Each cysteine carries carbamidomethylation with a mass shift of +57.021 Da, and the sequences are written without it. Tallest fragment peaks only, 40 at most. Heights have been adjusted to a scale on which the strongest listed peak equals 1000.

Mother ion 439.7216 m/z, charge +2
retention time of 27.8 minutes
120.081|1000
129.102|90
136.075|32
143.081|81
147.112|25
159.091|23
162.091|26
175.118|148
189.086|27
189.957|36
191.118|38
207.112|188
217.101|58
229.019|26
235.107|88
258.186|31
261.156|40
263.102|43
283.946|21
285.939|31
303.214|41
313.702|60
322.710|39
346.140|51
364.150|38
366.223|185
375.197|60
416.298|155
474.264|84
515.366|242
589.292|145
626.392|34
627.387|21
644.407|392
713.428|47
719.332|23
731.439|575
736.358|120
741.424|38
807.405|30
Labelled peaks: 120.081 F immonium, 589.292 y5, 736.358 y6, 129.102 y1-H2O, 474.264 y4, 143.081 b2, 375.197 y3, 261.156 y2, 807.405 y7, 147.112 y1, 719.332 y6-NH3
Plausible peptides:
1. AAFDVNNK (prob. 99%)
Elemental formula: C38H59N11O13
Calculated monoisotopic mass: 877.4294 Da
Error: -0.8 ppm
Explained intensity: 38%
Backbone bonds with an ion: 7 of 7
Protein match: Breakpoint cluster region protein (BCR, P11274)
Order taken from the database: none
Probably mixed in: FSEVLKR, charge 2, m/z 439.76; its peaks: 175.118 y1, 235.107 b2, 303.214 y2, 364.150 b3, 416.298 y3, 515.366 y4, 644.407 y5, 731.439 y6

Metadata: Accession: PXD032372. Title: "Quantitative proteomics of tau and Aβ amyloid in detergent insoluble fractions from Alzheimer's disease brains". In terms of species, the sample is from Homo sapiens. Conditions of this sample: material: frontal cortex; clinical group: Alzheimer's disease. Cleaved with trypsin. Spectra from Orbitrap Eclipse, fragmentation method HCD.